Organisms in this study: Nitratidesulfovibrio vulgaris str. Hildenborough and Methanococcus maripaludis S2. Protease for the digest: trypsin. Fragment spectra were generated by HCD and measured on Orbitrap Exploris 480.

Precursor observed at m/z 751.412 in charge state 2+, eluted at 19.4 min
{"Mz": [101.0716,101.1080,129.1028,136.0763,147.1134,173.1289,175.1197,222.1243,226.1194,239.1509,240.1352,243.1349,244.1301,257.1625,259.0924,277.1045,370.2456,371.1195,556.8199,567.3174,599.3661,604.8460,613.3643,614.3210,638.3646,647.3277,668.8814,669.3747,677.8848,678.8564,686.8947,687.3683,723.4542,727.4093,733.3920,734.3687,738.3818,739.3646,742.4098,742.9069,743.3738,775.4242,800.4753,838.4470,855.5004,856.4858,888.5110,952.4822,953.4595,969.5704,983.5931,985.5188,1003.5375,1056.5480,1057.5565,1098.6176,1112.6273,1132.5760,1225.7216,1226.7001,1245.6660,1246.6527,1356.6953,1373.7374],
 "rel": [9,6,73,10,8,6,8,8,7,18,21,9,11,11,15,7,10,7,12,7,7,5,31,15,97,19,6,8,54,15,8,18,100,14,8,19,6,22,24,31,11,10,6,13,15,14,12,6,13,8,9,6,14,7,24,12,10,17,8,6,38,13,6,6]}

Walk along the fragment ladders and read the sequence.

The precursor's neutral mass is 1500.809 Da, given m/z 751.412 and charge 2+.

The y series is read from the C-terminus and starts from water plus a proton (19.018):
y2 277.1045: +258.0867 = possibly E + E
y ion 647.3277: +370.2232 = a gap (residues unknown)
y ion 775.4242: +128.0965 = K
y ion 888.5110: +113.0868 = L/I
y ion 1003.5375: +115.0265 = D
y ion 1132.5760: +129.0385 = E
y ion 1245.6660: +113.0900 = L/I
y ion 1373.7374: +128.0714 = Q
Subtract the last y ion from the whole peptide (MH+): 128.08 = K

b series read N-terminus first; origin at a proton (1.007):
b2 257.1625: +256.1552 = perhaps K + Q (order unknown)
b3 370.2456: +113.0831 = L/I
b5 614.3210: +244.0754 = perhaps D + E, or M(+15.99) + P (order unknown)
b6 727.4093: +113.0883 = L/I
b7 855.5004: +128.0911 = K
b8 983.5931: +128.0927 = K
b9 1112.6273: +129.0342 = E
b10 1225.7216: +113.0943 = L/I
Whole peptide (MH+, less water) minus the last b ion: 258.08 = possibly E + E

Combined: KQLEDLKKEL[258.0867]. These steps give only the mass of each gap. L is written for L/I.

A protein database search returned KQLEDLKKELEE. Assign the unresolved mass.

EE accounts for the 258.0867 gap (calc. 258.085).
Peptide mass: 1500.804 Da (calculated).

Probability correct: 99%
Labelled peaks: y2+ +EE = 277.1045; y5+ +KEL = 647.3277; y6+ +K = 775.4242; y7+ +L = 888.5110; y8+ +D = 1003.5375; y9+ +E = 1132.5760; y10+ +L = 1245.6660; y11+ +Q = 1373.7374; y11++ = 687.3683; b2+ +KQ = 257.1625; b3+ +L = 370.2456; b5+ +ED = 614.3210; b6+ +L = 727.4093; b7+ +K = 855.5004; b8+ +K = 983.5931; b9+ +E = 1112.6273; b9++ = 556.8199; b10+ +L = 1225.7216; b10++ = 613.3643; b11++ +E = 677.8848; y2-H2O+ = 259.0924; y8-H2O+ = 985.5188; y11-NH3+ = 1356.6953; y11-NH3++ = 678.8564; b2-H2O+ = 239.1509; b2-NH3+ = 240.1352; b10-NH3++ = 604.8460; b11-H2O++ = 668.8814; b11-NH3++ = 669.3747; a1+ = 101.1080; p-H2O++ = 742.4098; p-NH3++ = 742.9069; internal LE = 243.1349; Q immonium = 101.0716